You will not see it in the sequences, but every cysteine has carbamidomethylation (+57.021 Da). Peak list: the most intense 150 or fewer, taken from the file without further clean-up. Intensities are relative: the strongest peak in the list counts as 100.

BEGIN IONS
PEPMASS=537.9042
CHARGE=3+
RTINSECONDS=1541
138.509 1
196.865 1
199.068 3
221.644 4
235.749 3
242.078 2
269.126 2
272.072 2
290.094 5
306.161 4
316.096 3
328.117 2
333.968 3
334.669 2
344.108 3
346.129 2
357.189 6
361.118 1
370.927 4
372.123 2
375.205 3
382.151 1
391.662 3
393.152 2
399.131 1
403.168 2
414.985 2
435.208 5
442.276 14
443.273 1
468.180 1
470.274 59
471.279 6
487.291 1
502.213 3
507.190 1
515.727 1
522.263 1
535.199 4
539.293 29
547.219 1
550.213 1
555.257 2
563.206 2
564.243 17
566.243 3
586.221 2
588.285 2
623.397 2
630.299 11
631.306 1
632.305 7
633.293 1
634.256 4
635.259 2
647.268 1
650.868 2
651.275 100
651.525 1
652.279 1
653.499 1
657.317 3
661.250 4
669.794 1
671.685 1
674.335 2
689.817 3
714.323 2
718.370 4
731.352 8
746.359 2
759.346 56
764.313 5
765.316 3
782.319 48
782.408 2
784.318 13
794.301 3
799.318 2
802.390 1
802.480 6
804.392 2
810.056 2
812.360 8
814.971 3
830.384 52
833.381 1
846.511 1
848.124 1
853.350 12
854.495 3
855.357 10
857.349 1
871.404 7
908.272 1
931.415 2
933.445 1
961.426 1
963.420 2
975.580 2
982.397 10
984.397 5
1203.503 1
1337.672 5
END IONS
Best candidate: REAICEAMSEEMR - firm, 99%
Formula: C62H106N20O24S3
Calculated monoisotopic mass: 1610.6851 Da
Matched intensity: 68%
Residues the ladder does not order: R1-A3, M12-R13
Interpreted peaks: 269.126 b2-NH3 | 306.161 y2 | 357.189 b3 | 361.118 internal CEA | 391.662 y6^2+ | 403.168 internal ICE | 435.208 y3 | 442.276 a4 | 470.274 b4 | 471.279 b4 M+1 | 515.727 b9-H2O^2+ | 547.219 y4-NH3 | 563.206 y9-NH3^2+ | 564.243 y4 | 630.299 b5 | 631.306 b5 M+1 | 634.256 y5-NH3 | 635.259 y5-NH3 M+1 | 651.275 y5 | 652.279 y5 M+1 | 731.352 a6 | 759.346 b6 | 764.313 y6-H2O | 765.316 y6-H2O M+1 | 782.319 y6 | 802.390 a7 | 812.360 b7-H2O | 830.384 b7 | 853.350 y7 | 961.426 b8 | 982.397 y8

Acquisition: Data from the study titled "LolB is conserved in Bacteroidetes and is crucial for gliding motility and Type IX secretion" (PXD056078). The origin of the sample is Flavobacterium johnsoniae. The protease used was trypsin. The instrument in this experiment was timsTOF Pro.